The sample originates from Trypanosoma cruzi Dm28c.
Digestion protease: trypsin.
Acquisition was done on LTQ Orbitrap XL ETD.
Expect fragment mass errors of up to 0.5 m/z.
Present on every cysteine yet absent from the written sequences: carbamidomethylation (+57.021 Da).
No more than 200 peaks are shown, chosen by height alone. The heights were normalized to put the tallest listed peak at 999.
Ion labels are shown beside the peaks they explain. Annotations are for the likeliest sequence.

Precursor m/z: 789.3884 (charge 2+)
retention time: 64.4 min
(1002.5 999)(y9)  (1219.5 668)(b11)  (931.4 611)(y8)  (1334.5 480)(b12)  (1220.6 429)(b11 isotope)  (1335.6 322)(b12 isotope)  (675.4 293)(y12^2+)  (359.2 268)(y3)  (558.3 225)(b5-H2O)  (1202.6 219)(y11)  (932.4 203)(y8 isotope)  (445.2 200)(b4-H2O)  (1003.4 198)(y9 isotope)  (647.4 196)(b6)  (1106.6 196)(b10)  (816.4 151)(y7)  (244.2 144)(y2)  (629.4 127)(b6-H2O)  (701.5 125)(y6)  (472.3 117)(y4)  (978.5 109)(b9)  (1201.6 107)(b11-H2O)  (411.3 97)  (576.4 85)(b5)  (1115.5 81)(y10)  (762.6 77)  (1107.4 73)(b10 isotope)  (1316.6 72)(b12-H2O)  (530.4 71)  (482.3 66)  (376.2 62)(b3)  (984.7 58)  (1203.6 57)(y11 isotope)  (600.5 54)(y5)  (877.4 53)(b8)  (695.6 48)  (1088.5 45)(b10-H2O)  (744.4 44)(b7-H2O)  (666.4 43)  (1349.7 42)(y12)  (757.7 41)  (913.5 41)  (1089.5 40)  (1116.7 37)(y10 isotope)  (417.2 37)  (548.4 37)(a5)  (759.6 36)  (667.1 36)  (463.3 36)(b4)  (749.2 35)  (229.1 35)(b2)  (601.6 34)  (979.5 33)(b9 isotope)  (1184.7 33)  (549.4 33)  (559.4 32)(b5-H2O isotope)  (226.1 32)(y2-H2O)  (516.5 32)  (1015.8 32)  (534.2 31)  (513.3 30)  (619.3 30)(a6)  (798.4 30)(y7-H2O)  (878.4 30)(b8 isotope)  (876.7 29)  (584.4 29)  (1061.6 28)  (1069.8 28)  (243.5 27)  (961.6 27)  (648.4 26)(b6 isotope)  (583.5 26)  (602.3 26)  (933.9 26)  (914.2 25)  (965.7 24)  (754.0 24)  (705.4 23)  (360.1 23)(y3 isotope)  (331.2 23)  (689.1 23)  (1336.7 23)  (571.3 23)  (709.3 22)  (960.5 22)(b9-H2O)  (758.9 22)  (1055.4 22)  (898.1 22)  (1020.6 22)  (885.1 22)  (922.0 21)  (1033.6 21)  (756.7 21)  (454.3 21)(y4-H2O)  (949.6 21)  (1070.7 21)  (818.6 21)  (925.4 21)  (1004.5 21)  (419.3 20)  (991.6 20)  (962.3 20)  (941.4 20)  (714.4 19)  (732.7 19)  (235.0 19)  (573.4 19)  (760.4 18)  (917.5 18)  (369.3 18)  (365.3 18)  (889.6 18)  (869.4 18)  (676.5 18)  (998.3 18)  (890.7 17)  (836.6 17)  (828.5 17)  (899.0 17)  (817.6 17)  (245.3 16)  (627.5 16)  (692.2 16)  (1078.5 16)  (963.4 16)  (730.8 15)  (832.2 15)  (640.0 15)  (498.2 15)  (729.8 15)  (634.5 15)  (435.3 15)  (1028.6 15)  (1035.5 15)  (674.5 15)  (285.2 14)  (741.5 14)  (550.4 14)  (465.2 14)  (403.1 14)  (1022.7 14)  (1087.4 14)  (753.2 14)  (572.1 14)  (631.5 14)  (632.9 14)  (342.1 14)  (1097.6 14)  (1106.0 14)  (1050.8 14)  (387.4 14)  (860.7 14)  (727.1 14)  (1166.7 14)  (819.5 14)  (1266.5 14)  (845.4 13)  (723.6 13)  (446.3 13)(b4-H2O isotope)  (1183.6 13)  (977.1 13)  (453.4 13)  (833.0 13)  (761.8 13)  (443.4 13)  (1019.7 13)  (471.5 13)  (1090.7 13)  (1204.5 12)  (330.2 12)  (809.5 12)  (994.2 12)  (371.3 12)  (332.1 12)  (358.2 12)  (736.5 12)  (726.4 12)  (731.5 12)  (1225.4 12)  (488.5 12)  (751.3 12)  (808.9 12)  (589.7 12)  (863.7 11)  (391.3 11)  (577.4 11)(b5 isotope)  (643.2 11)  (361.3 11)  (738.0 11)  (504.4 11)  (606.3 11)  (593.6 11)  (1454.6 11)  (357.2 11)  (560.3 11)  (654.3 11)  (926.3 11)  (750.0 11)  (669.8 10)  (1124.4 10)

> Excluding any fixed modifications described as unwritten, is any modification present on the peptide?
No.

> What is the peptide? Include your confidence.
DIFSLADDTQIDPK (near certain, 99%)

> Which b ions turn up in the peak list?
b2, b3, b4, b5, b6, b8, b9, b10, b11 and b12.

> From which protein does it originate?
Succinyl-CoA synthetase beta chain (TCDM_04788, V5B0B5), residues 154 to 167.